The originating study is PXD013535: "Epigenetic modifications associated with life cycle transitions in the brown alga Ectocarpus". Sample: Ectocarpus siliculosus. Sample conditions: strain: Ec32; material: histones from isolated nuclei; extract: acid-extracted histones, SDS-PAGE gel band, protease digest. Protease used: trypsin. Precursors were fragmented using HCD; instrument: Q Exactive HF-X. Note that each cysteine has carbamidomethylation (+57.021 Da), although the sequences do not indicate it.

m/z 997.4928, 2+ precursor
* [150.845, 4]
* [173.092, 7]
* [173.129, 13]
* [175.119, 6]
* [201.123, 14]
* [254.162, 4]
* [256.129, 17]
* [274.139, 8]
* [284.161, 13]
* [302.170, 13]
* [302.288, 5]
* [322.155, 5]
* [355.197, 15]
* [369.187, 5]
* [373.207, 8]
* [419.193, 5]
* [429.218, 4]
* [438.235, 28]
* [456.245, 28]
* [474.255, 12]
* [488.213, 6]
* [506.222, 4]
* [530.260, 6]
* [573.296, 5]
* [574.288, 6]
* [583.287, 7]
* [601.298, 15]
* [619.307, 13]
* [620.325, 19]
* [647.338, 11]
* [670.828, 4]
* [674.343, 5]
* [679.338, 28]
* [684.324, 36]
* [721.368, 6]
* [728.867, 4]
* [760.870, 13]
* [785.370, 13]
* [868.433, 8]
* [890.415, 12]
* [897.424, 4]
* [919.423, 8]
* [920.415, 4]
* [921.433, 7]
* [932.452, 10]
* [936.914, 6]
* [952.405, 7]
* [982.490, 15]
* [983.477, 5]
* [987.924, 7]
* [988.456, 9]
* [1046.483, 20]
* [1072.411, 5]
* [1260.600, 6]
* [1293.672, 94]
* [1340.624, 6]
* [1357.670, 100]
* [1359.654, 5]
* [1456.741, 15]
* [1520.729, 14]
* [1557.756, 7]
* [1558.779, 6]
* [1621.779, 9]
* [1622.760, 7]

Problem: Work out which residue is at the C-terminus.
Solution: R, that is, arginine.

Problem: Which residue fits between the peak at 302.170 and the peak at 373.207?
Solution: The gap equals 71.037 and corresponds to alanine (A), which has a residue mass of 71.037.

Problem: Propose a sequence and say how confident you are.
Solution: SITATYPTLNFTPHQM(ox)R
Reliability: near certain

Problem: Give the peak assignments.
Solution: 173.092: int TA; 173.129: a2; 175.119: y1; 201.123: b2; 256.129: int TAT-H2O; 274.139: int TAT; 284.161: b3-H2O; 302.170: b3; 322.155: y2; 355.197: b4-H2O; 373.207: b4; 456.245: b5-H2O; 474.255: b5; 619.307: b6-H2O; 620.325: y5-CH4SO; 647.338: y11-CH4SO²⁺; 670.828: y11-NH3²⁺; 679.338: y11²⁺; 684.324: y5; 728.867: y12-CH4SO²⁺; 760.870: y12²⁺; 785.370: y6; 982.490: y8-CH4SO; 1046.483: y8; 1293.672: y11-CH4SO; 1357.670: y11; 1456.741: y12-CH4SO; 1520.729: y12; 1621.779: y13

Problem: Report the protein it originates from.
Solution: Histone H1 (Esi_0442_0012, D7G189), residues 33 to 49; it is shared, with other genes numbering 2.